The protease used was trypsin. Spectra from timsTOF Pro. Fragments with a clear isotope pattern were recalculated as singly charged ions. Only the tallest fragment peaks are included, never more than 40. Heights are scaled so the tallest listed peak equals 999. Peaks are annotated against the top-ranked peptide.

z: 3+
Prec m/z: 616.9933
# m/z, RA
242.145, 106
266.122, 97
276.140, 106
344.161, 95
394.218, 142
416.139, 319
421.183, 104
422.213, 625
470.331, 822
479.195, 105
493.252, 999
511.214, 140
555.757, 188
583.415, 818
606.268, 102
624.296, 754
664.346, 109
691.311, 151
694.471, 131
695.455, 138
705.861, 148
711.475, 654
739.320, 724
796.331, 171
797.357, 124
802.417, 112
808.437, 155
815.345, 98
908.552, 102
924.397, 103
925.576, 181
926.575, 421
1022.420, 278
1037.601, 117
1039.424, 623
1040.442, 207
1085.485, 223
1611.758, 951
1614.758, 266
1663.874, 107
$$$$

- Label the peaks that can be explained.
  470.331 = y4; 583.415 = y5 +L; 711.475 = y6 +Q; 925.576 = y8 +DV; 266.122 = b3 +HGA; 422.213 = b5 +GV; 493.252 = b6 +A; 624.296 = b7 +M; 739.320 = b8 +D; 796.331 = b9 +G; 924.397 = b10 +Q; 1039.424 = b11 +D; 908.552 = y8-NH3; 705.861 = y13-NH3(2+); 1022.420 = b11-NH3; 511.214 = b11-H2O(2+); 394.218 = a5; 416.139 = int DGQD

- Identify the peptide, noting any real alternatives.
  HGAGVAMDGQDVQLPLLK, confident